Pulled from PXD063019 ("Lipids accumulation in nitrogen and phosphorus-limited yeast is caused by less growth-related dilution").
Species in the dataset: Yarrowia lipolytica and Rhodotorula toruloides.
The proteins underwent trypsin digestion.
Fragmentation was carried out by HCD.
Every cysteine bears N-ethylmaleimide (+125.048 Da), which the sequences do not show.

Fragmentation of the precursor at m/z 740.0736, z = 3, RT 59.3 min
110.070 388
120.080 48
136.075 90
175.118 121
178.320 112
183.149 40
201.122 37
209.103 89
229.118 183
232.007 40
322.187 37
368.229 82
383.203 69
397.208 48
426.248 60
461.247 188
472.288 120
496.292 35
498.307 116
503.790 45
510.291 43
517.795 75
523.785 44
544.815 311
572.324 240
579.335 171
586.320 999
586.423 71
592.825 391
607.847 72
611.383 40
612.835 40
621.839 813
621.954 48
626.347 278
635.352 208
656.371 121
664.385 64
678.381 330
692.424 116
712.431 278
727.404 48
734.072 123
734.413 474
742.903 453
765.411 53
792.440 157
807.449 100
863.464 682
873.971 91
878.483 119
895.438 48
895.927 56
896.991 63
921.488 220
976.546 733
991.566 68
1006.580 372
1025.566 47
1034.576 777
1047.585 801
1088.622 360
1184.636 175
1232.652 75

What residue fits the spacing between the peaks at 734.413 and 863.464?
The interval measures 129.051 and matches glutamate (E), residue mass 129.043.

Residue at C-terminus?
R, that is, arginine.

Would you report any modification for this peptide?
No, none.

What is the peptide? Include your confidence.
PATRPQNVGIHAIEVYSPLR (confident, 99%)

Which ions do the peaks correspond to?
y1 (175.12), y4 (472.29), y5 (635.35), y6 (734.41), y7 (863.46), y8 (976.55), y9 (1047.59), y10 (1184.64), y10^2 (592.83), y13^2 (727.40), y16^2 (896.99), y18^2 (1025.57), b4 (426.25), b7 (765.41), b7^2 (383.20), b9 (921.49), b9^2 (461.25), b10 (1034.58), b10^2 (517.80), b11^2 (586.32), b12^2 (621.84), b13^2 (678.38), b14^2 (742.90), b15^2 (792.44), b16^2 (873.97), y3-17 (368.23), b12-18^2 (612.84), a10 (1006.58), precursor-18^3 (734.07), internal EV-28 (201.12), internal HA (209.10), internal EV (229.12), internal IHA (322.19), Imm-H (110.07), Imm-Y (136.08)

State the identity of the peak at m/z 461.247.
mz=461.247; ion=b9^2; description=the first 9 residues (PATRPQNVG), charge 2+

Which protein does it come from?
Hydroxymethylglutaryl-CoA synthase (RHTO0S_16e03400g, A0A061BFR9, Rhodotorula toruloides), residues 16 to 35 (shared; other genes: 1).

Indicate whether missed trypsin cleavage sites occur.
No.